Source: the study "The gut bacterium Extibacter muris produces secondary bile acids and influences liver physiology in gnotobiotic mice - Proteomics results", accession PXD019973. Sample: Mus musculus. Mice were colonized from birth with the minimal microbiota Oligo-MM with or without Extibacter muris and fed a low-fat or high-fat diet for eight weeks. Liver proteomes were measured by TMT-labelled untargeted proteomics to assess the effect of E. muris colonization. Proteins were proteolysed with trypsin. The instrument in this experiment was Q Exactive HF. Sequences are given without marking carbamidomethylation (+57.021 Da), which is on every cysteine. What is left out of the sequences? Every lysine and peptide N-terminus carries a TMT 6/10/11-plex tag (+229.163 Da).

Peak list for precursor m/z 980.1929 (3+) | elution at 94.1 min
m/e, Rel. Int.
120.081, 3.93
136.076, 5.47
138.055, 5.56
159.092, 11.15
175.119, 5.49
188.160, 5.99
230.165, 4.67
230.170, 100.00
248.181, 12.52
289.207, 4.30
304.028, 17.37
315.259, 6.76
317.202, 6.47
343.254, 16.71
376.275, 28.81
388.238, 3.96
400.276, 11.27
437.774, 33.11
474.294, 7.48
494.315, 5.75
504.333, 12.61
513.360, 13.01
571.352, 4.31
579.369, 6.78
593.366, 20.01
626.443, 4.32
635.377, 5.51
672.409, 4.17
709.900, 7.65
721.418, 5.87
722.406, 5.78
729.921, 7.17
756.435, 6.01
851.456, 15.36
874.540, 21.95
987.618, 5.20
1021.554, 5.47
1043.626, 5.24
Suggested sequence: AKTDLPTWSAAMDAGLESMQK
Reliability: 0.99
Not ruled out: none close
Modified residues: only the fixed ones
Monoisotopic mass: 2937.5549 Da
Precursor error: +0.7 ppm
Protein match: Triokinase/FMN cyclase (Tkfc, Q8VC30)
Location: 464-484
Neutral mass: 2937.557 Da
Order not shown by the fragments: A1-D4, P6-T7, W8-S9, A10-A14, G15-L16
Annotated peaks: imm. W (159.092), tag ion (230.170), y1 (376.275), b4++ (437.774), b5++ (494.315), y2 (504.333), b7++ (593.366), y3 (635.377), y4 (722.406), b9++ (729.921), b10-H2O++ (756.435), y5 (851.456), b4 (874.540), b5 (987.618), y7 (1021.554)